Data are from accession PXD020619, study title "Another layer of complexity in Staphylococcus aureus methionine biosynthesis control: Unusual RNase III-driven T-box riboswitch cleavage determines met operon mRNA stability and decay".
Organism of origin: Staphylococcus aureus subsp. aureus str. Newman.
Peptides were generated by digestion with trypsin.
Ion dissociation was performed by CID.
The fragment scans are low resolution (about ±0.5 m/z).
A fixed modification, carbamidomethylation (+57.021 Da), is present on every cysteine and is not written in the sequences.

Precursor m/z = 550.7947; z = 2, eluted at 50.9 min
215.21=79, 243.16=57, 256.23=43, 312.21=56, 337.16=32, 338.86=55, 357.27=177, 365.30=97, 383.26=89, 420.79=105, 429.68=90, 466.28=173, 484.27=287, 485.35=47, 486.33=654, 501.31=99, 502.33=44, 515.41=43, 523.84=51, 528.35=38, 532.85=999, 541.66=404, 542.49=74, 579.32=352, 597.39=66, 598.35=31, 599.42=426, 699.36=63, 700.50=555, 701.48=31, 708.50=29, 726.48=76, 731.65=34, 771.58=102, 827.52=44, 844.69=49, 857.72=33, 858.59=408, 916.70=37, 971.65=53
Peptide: EISATIETAR[Label:13C(6)15N(4)] (confidence 0.99)
Formula: C39[13C]6H79N9[15N]4O18
Monoisotopic mass: 1099.5749 Da
Intensity explained: 63%
Bond coverage: 8 of 9
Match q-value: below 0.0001
Source protein: UDP-N-acetylmuramate--L-alanine ligase (murC, A6QHS3)
Species: Staphylococcus aureus
Observed mass: 1099.575 Da
Residues the ladder does not order: A9-R10
Matched peaks: 215.21 (a2), 243.16 (b2), 256.23 (y2), 312.21 (b3-H2O), 357.27 (y3), 383.26 (b4-H2O), 420.79 (y8-H2O²⁺), 429.68 (y8²⁺), 484.27 (b5-H2O), 486.33 (y4), 502.33 (b5), 541.66 (p-H2O²⁺), 597.39 (b6-H2O), 598.35 (b6-H2O iso1), 599.42 (y5), 700.50 (y6), 701.48 (y6 iso1), 726.48 (b7-H2O), 771.58 (y7), 827.52 (b8-H2O), 858.59 (y8), 971.65 (y9)